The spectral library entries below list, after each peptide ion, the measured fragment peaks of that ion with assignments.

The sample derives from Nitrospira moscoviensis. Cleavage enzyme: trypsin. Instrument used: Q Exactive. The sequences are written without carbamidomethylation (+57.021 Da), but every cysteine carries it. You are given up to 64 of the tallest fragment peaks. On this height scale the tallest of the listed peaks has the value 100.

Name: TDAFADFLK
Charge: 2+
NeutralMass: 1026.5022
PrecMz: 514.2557
m/z|RA|Ion
72.081|42|
72.164|25|
72.169|71|
74.060|41|a1
74.469|12|
75.180|10|
75.253|13|
84.045|26|
84.081|36|K-NH3 immonium
86.097|100|L/I immonium
90.305|10|
96.946|16|
101.071|22|
103.230|10|
104.053|14|
110.071|17|
120.080|57|F immonium
129.065|31|
129.102|47|y1-H2O
130.085|17|y1-NH3
133.086|14|
136.075|15|
147.112|35|y1
153.578|14|
159.076|14|
171.075|47|
175.118|20|
189.086|47|a2
191.117|14|
209.042|14|
217.081|80|b2
288.116|13|b3
301.032|12|
334.138|32|DAF internal
362.003|12|
407.262|15|y3
593.322|25|y5
789.701|14|
811.431|18|y7
904.650|16|
Estimated confidence: 99%

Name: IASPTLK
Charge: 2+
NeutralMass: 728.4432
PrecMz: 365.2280
m/z|RA|Ion
55.055|2|
55.935|2|
57.071|4|
59.050|4|
69.070|5|
70.066|15|P immonium
71.086|3|
72.081|19|
72.460|3|
72.464|6|
72.937|1|
74.061|2|T immonium
75.261|1|
84.081|15|K-NH3 immonium
85.101|3|
86.097|100|L/I immonium
87.044|2|
87.079|1|
90.947|1|
91.055|2|
96.946|1|
110.071|9|
111.117|2|
112.087|3|
117.593|2|
119.049|6|
119.085|1|
120.080|4|
129.102|9|y1-H2O
130.085|3|y1-NH3
136.075|5|
143.117|2|
147.112|10|y1
153.588|2|
157.133|10|a2
175.118|11|
181.097|2|PT-H2O internal
185.128|4|b2
185.164|6|
191.117|4|
195.029|2|
199.107|2|PT internal
199.180|3|
226.895|2|
251.045|2|
251.095|2|
251.149|2|
252.049|4|
254.065|2|
260.196|2|y2
294.182|2|
301.052|2|
318.941|2|
342.103|2|
347.817|2|
371.224|2|
422.715|2|
458.293|3|y4
470.380|2|
514.310|4|
515.317|4|
545.327|3|y5
616.364|3|y6
656.783|2|
Estimated confidence: 98%

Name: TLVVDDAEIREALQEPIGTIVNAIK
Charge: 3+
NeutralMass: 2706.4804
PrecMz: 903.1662
m/z|RA|Ion
187.107|12|VD-CO internal
187.143|91|a2
197.127|6|b2-H2O
199.143|7|VV internal
200.102|5|
201.122|5|
211.143|8|PI internal
212.102|6|
213.086|7|
215.104|23|VD internal
215.138|100|b2
226.117|6|
230.113|5|QE-CO internal
251.148|5|
254.149|6|
258.107|7|QE internal
260.195|7|y2
268.164|8|PIG internal
269.185|5|
285.155|5|VNA internal
296.196|7|b3-H2O
314.169|22|VVD internal
314.206|37|b3
331.235|6|y3
351.202|9|
445.277|13|y4
466.244|5|
544.344|14|y5
595.298|7|
613.314|6|
704.932|5|
732.355|9|
815.508|23|y8
816.496|12|
845.430|6|
900.399|5|
928.597|7|y9
944.473|5|
1025.634|33|y10
1033.088|6|y19^2
1044.492|5|
1045.516|5|
1090.590|6|y20^2
1091.593|8|
1112.555|5|
1141.545|7|
1148.104|12|y21^2
1197.637|12|y22^2
1200.621|6|
1211.603|6|
1247.195|7|y23^2
1247.669|8|
1270.582|12|
1312.668|7|b12
1369.659|10|
1370.638|7|
1404.704|8|
1426.757|6|
1468.722|5|
1517.792|6|
1553.790|5|b14
1654.854|7|a15
1682.851|7|b15
1683.864|8|b15 M+1
Estimated confidence: 99%

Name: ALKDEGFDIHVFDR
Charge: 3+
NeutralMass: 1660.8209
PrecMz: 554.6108
m/z|RA|Ion
120.080|18|F immonium
129.102|100|
136.075|15|
155.081|6|
157.133|51|a2
158.091|6|y1-NH3
166.061|7|
171.148|25|
175.118|60|y1
185.127|7|b2
199.107|5|
199.143|13|
209.138|9|HV-CO internal
217.080|10|DE-CO internal
226.117|5|
227.101|4|
234.122|5|
237.133|10|HV internal
244.128|6|KD internal
245.075|14|DE internal
251.148|12|IH internal
288.201|10|
290.145|6|y2
302.097|11|DEG internal
304.161|5|
320.122|8|GFD internal
337.173|42|y5^2
344.156|6|
352.686|5|
366.683|5|
374.697|23|
388.695|17|
393.715|15|y6^2
409.217|9|
428.249|5|b4
437.212|33|y3
487.896|4|
493.239|6|y12^3
505.238|5|
510.263|10|
513.248|5|
527.248|10|
536.280|61|y4
607.317|22|
609.294|4|
637.774|5|
673.337|41|y5
675.307|9|y11^2
687.309|11|
687.810|11|
692.284|8|
709.317|5|
709.822|6|
732.340|6|
736.838|5|
737.341|6|
739.350|6|y12^2
786.425|15|y6
805.367|6|
876.408|5|b8
901.444|14|y7
902.459|7|
1105.533|10|y9
1349.602|5|y11
Estimated confidence: 99%

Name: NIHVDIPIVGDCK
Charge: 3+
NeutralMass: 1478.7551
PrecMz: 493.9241
m/z|RA|Ion
102.055|5|
104.053|5|
104.147|5|
110.071|40|H immonium
119.081|6|
120.080|12|
129.102|45|y1-H2O
130.086|16|y1-NH3
133.043|25|C(cam) immonium
136.075|11|
143.117|7|
144.065|6|
147.112|26|y1
157.096|5|VG internal
171.112|5|
175.119|18|
183.148|40|IP-CO internal
187.107|5|
189.087|6|
190.081|6|
200.138|9|a2
201.122|6|
209.054|5|
211.143|17|IP internal
221.458|6|
226.082|5|
237.133|14|HV internal
246.179|6|
272.125|9|
289.128|7|
290.115|12|y2-NH3
296.195|8|
301.014|6|
307.141|100|y2
324.190|45|
332.691|6|
333.084|7|GDC internal
334.147|9|
338.673|15|
347.180|16|b3-H2O
352.159|30|HVD internal
365.191|28|b3
381.212|14|
394.699|6|y7^2
395.212|7|b7^2
400.161|6|
404.154|10|y3-H2O
422.165|12|y3
432.151|6|VGDC internal
464.259|11|b4
465.243|15|IHVD internal
479.188|69|y4
578.256|84|y5
579.283|99|b5
664.379|23|
665.352|5|
676.331|9|
691.337|19|y6
692.368|87|b6
788.388|5|y7
789.401|9|
1100.899|5|
1308.560|6|
1438.005|6|
Estimated confidence: 99%